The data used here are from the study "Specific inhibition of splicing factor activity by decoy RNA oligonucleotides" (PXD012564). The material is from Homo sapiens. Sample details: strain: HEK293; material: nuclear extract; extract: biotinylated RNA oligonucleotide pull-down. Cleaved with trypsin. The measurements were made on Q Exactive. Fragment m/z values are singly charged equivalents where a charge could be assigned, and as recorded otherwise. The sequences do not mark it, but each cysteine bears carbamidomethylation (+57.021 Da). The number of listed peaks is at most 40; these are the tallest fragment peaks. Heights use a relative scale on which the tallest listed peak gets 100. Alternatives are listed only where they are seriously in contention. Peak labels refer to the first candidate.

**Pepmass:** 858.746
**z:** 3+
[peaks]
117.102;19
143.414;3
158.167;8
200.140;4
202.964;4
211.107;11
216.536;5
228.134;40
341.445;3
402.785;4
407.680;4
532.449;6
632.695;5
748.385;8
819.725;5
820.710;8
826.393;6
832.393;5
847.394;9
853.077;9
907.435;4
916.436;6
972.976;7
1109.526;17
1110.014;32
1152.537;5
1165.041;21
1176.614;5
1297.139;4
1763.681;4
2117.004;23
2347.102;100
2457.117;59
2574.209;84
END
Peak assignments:
748.385: y8
916.436: y18++
972.976: y19++
2117.004: y21
1109.526: y22++
2347.102: y23
228.134: b2
907.435: y18-H2O++
1165.041: y23-H2O++
2457.117: y24-H2O
211.107: b2-NH3
200.140: a2
853.077: parent-NH3+++
2574.209: parent
Interpretation: VQETGDIVISNAYVDLAPTSGTSAK + a calcium ion in place of two protons (+37.947 Da) (site open)
Match confidence: 40%
Neutral mass: 2573.216 Da